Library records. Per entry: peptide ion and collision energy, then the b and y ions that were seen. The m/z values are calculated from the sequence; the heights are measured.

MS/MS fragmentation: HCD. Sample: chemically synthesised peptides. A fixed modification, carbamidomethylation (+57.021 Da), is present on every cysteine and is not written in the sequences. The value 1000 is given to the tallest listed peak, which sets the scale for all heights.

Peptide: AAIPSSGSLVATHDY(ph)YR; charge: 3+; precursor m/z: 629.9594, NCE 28
BEGIN PEAKS
(143.081; 70) b2
(175.119; 30) y1
(256.166; 100) b3
(417.153; 20) y5 2+
(467.676; 30) y6 2+
(503.195; 30) y7 2+
(552.729; 30) y8 2+
(581.212; 50) y3
(652.787; 10) y10 2+
(681.298; 60) y11 2+
(696.239; 50) y4
(724.814; 230) y12 2+
(768.330; 310) y13 2+
(816.856; 1000) y14 2+
(833.298; 90) y5
(873.398; 20) y15 2+
(934.345; 100) y6
(1005.383; 180) y7
(1104.451; 80) y8
(1217.535; 30) y9
END PEAKS

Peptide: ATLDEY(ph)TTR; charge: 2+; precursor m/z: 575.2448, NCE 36
BEGIN PEAKS
(173.092; 190) b2
(175.119; 130) y1
(276.167; 60) y2
(377.214; 80) y3
(401.203; 10) b4
(432.660; 20) y6 2+
(489.202; 10) y7 2+
(620.244; 250) y4
(749.287; 430) y5
(864.313; 1000) y6
(977.398; 350) y7
(1078.445; 20) y8
END PEAKS

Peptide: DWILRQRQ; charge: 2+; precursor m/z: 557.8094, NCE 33
BEGIN PEAKS
(147.076; 110) y1
(294.172; 20) y4 2+
(302.114; 270) b2
(303.178; 20) y2
(350.714; 10) y5 2+
(407.256; 20) y6 2+
(415.198; 50) b3
(431.236; 50) y3
(484.775; 70) b7 2+
(500.296; 1000) y7 2+
(528.282; 20) b4
(684.383; 50) b5
END PEAKS